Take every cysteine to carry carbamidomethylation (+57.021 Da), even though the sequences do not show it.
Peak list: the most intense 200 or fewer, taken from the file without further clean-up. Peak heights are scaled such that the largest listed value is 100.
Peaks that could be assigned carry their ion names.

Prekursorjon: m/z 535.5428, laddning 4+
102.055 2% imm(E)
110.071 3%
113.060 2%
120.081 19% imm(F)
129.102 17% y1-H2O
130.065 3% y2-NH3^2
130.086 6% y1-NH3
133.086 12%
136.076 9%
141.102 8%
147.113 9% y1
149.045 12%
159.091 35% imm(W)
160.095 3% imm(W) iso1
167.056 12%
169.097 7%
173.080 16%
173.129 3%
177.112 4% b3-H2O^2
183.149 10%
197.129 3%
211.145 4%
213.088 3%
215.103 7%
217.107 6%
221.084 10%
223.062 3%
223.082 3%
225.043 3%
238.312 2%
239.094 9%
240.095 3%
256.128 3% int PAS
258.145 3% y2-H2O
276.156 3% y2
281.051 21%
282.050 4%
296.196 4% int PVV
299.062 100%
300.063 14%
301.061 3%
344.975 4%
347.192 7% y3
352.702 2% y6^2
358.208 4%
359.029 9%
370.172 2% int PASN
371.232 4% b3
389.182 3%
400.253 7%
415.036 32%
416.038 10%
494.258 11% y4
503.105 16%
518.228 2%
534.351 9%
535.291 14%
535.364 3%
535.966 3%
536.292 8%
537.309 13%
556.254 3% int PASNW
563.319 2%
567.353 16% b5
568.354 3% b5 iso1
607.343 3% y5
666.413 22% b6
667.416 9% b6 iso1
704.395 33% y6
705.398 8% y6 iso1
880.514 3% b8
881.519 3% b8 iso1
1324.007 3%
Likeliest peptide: KLEPVVVDPASNWPLFAEK
Match confidence: confident, 99%
Molecular formula: C101H155N23O28
Calculated mass: 2138.1412 Da
Matched intensity: 36%
Observed mass: 2138.142 Da
Order not fixed by the main ion series: K1-E3, P4-V5, V7-D8, P9-W13

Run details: Cleavage enzyme: trypsin. Acquired on Q Exactive HF with HCD.